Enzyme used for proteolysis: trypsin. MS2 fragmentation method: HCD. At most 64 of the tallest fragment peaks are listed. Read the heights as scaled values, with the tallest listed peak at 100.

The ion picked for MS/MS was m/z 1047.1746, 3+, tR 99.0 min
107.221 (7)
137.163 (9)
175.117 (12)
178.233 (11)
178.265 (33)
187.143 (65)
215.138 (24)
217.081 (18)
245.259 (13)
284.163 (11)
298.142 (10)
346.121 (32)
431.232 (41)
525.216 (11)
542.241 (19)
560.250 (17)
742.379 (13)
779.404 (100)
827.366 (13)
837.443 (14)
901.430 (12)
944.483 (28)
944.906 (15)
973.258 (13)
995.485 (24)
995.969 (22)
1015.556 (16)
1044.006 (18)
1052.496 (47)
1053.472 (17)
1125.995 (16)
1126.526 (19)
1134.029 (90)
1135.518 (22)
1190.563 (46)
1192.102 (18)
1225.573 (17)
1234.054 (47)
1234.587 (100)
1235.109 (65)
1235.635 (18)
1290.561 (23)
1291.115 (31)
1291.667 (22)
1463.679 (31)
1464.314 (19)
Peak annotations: 175.117 y1, 431.232 y3, 944.483 y7, 779.404 y13²⁺, 901.430 y15²⁺, 995.485 y17²⁺, 1052.496 y18²⁺, 1134.029 y19²⁺, 1190.563 y20²⁺, 215.138 b2, 560.250 b5, 742.379 y12-NH3²⁺, 1225.573 y21-NH3²⁺, 284.163 b3-H2O, 542.241 b5-H2O, 1234.587 b11-NH3, 187.143 a2, 217.081 internal-SE, 346.121 internal-SEE
Candidate peptides:
1. TISEELSIYNTSEDGIQTVDELRDQQR: 90%
Error: +2.1 ppm | Explained intensity: 56% | Cleavages seen: 11 of 26 | Order taken from the database: T1-I2, S3-E5, L6-S7, T11-S12, E13-D14, G15-D20, E21-D24